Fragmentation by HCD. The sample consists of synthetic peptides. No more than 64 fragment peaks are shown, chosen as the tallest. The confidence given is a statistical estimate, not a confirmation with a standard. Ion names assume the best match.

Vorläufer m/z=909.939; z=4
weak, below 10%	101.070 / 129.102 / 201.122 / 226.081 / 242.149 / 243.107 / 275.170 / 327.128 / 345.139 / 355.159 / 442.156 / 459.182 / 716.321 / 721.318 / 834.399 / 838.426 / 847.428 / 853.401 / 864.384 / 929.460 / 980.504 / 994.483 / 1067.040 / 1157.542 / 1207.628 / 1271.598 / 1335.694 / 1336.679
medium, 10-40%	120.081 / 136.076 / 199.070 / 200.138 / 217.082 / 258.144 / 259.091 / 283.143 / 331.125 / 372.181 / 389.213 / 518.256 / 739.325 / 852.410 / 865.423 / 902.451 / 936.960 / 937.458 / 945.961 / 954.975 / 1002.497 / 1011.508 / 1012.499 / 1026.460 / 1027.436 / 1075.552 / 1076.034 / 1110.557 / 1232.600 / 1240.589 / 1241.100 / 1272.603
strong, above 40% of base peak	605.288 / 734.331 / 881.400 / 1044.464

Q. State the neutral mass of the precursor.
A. The neutral mass is 3635.727 Da, from (m/z − 1.00728) × 4.

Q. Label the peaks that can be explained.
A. 275.170 [y2 +QK], 389.213 [y3 +N], 518.256 [y4 +E], 605.288 [y5 +S], 734.331 [y6 +E], 881.400 [y7 +F], 1044.464 [y8 +Y], 1157.542 [y9 +I], 1271.598 [y10 +N], 1012.499 [y25+++], 259.091 [b2 +EE], 372.181 [b3 +L], 739.325 [b6 +TEH], 852.410 [b7 +I], 980.504 [b8 +K], 1207.628 [b10 +NL], 1335.694 [b11 +Q], 954.975 [b16++], 1011.508 [b17++ +L], 1075.552 [b18++ +Q], 1240.589 [b21++ +SEN], 129.102 [y1-H2O], 258.144 [y2-NH3], 716.321 [y6-H2O], 864.384 [y7-NH3], 1026.460 [y8-H2O], 1027.436 [y8-NH3], 721.318 [b6-H2O], 834.399 [b7-H2O], 838.426 [b14-NH3++], 902.451 [b15-H2O++], 945.961 [b16-H2O++], 1002.497 [b17-H2O++], 1067.040 [b18-NH3++], 1110.557 [b19-NH3++], 199.070 [internal ES-H2O], 201.122 [internal SL], 217.082 [internal ES], 242.149 [internal LQ], 243.107 [internal NQ], 327.128 [internal QES-H2O], 331.125 [internal SEN], 345.139 [internal QES], 459.182 [internal QSEN], 101.070 [imm. Q], 120.081 [imm. F], 136.076 [imm. Y], 1241.100 [b21++ 13C], 1272.603 [y10 13C]

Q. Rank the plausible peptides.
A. EELTEHIKNLQTQQESLQSENIYFESENQK [high, 99%]